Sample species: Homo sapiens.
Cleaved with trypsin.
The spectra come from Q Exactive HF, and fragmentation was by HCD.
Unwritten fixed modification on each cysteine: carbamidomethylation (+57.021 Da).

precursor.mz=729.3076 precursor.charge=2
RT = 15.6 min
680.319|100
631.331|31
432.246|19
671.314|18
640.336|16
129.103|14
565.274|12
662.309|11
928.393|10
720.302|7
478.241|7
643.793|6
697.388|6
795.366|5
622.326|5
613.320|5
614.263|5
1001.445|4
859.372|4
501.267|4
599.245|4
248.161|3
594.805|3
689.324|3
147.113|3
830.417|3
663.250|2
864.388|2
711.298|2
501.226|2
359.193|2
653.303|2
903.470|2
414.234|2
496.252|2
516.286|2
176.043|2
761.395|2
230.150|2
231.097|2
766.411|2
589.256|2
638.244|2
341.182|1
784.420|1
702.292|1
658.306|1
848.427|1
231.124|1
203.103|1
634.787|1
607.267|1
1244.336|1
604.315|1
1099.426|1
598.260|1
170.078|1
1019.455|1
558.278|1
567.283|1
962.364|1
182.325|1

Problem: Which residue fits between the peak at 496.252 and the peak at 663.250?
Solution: The residue matching the gap of 166.998 is serine (S) with phosphorylation, residue mass 166.998.

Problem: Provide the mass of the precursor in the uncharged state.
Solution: 1456.601 Da [(m/z − 1.00728) × 2].

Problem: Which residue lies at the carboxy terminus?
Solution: The residue is lysine (K).

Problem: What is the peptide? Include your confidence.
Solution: TEKHS(ph)PVS(ph)PSTK 95%

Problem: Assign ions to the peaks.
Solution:
- 129.103: y1-H2O
- 147.113: y1
- 203.103: a2
- 230.150: y2-H2O
- 231.097: b2
- 248.161: y2
- 341.182: b3-H2O
- 359.193: b3
- 414.234: y4-H2O
- 432.246: y4
- 478.241: b4-H2O
- 496.252: b4
- 501.226: y9-H3PO4 2+
- 501.267: y5-H3PO4
- 565.274: b5-H3PO4
- 599.245: y5
- 607.267: b11-H3PO4 2+
- 614.263: y10 2+
- 663.250: b5
- 680.319: precursor-H3PO4 2+
- 697.388: y7-H3PO4
- 720.302: precursor-H2O 2+
- 761.395: b7-H3PO4
- 795.366: y7
- 859.372: b7
- 864.388: y8-H3PO4
- 928.393: b8-H3PO4
- 962.364: y8
- 1001.445: y9-H3PO4
- 1099.426: y9

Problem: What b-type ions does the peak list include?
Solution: b2, b3, b4, b5 and b7.

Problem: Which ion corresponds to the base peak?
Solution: The peak at m/z 680.319 is precursor-H3PO4 2+: the whole peptide after loss of phosphoric acid.

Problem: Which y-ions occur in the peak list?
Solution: y1, y2, y4, y5, y7, y8, y9 and y10.

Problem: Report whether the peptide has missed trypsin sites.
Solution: Missed after K3; count 1.